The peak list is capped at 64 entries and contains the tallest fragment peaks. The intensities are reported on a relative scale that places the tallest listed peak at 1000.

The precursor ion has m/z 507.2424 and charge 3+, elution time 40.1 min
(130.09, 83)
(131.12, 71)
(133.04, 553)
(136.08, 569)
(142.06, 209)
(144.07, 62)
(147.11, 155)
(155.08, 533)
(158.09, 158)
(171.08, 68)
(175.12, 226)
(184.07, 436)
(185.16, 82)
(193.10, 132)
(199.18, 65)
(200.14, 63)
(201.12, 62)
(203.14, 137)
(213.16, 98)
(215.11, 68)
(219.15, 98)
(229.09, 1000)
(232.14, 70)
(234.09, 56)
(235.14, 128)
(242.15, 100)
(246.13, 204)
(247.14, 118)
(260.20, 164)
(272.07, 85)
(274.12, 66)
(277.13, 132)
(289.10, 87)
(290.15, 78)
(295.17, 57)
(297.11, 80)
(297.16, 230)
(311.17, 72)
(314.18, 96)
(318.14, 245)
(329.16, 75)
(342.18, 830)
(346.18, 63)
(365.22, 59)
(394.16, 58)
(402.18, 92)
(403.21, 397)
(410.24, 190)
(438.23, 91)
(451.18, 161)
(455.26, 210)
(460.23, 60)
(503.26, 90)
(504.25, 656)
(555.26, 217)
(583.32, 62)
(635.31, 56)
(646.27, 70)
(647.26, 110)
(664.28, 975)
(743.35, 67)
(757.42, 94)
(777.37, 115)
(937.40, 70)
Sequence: (cam)-GNLLQC(cam)IC(cam)TGNGR (confidence 0.75)
Neutral mass: 1518.705 Da
Assignments:
| m/z | ion |
|---|---|
| 175.12 | y1 |
| 232.14 | y2 |
| 346.18 | y3 |
| 403.21 | y4 |
| 504.25 | y5 |
| 664.28 | y6 |
| 777.37 | y7 |
| 937.40 | y8 |
| 229.09 | b2 |
| 342.18 | b3 |
| 455.26 | b4 |
| 583.32 | b5 |
| 743.35 | b6 |
| 158.09 | y1-NH3 |
| 215.11 | y2-NH3 |
| 329.16 | y3-NH3 |
| 646.27 | y6-H2O |
| 647.26 | y6-NH3 |
| 438.23 | b4-NH3 |
| 314.18 | a3 |
| 242.15 | internal-LQ |
| 246.13 | internal-C(cam)I-CO |
| 274.12 | internal-C(cam)I |
| 289.10 | internal-QC(cam) |
| 402.18 | internal-LQC(cam) |
| 133.04 | imm C(cam) |

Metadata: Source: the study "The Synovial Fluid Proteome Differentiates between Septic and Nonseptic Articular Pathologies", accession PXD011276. Organism of origin: Equus caballus. The study profiles the equine synovial fluid proteome to find protein markers that separate septic from non-septic joint disease, and osteoarthritis from osteochondrosis. Synovial fluid from clinically diagnosed horses and from healthy abattoir joints was compared by label-free quantitative proteomics. The runs here cover the healthy, osteoarthritis and osteochondrosis groups. The sample: material: synovial fluid; health: osteochondrosis; extract: ProteoMiner low-abundance protein enrichment, on-bead tryptic digest. Proteins were digested with trypsin. Tandem mass spectra were obtained on Q Exactive.